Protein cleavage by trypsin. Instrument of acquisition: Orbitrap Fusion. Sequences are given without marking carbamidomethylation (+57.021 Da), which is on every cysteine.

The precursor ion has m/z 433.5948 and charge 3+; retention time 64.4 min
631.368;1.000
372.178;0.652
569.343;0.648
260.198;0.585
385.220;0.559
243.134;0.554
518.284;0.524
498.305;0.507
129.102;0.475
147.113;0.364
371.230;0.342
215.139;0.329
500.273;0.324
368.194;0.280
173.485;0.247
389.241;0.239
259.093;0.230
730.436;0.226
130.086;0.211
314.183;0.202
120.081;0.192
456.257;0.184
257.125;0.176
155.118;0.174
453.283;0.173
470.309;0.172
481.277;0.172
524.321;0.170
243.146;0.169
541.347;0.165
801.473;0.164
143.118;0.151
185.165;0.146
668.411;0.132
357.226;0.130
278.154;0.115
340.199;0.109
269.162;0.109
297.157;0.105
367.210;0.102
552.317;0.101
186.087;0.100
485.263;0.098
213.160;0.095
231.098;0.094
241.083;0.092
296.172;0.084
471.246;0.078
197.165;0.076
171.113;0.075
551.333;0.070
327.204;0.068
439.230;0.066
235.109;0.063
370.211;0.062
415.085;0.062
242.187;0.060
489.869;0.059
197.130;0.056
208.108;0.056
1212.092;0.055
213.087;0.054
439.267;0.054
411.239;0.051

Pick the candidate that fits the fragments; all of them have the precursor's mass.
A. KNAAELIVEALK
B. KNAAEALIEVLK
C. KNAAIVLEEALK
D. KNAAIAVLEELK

KNAAIAVLEELK, candidate D. Matching the b and y ions to the spectrum gives 5 for A, 5 for B, 7 for C and 13 for D.

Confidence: 99%
Fragment annotation:
  129.102 y(1)-H2O
  130.086 y(1)-NH3
  143.118 int(AV-CO)
  147.113 y(1)
  171.113 int(AV)
  185.165 int(VL-CO)
  186.087 int(NA)
  213.160 int(VL)
  215.139 int(LE-CO)
  231.098 int(EE-CO)
  241.083 int(EE-H2O)
  242.187 y(2)-H2O
  243.134 int(LE)
  243.146 b(2)
  257.125 int(NAA)
  259.093 int(EE)
  260.198 y(2)
  296.172 b(3)-H2O
  297.157 b(3)-NH3
  314.183 b(3)
  327.204 int(AAIA)
  357.226 a(4)
  367.210 b(4)-H2O
  368.194 b(4)-NH3
  370.211 int(NAAI)
  371.230 y(3)-H2O
  372.178 int(LEE)
  385.220 b(4)
  389.241 y(3)
  470.309 a(5)
  471.246 int(VLEE)
  481.277 b(5)-NH3
  485.263 int(LEEL)
  498.305 b(5)
  500.273 y(4)-H2O
  518.284 y(4)
  541.347 a(6)
  551.333 b(6)-H2O
  552.317 b(6)-NH3
  569.343 b(6)
  631.368 y(5)
  668.411 b(7)
  730.436 y(6)
  801.473 y(7)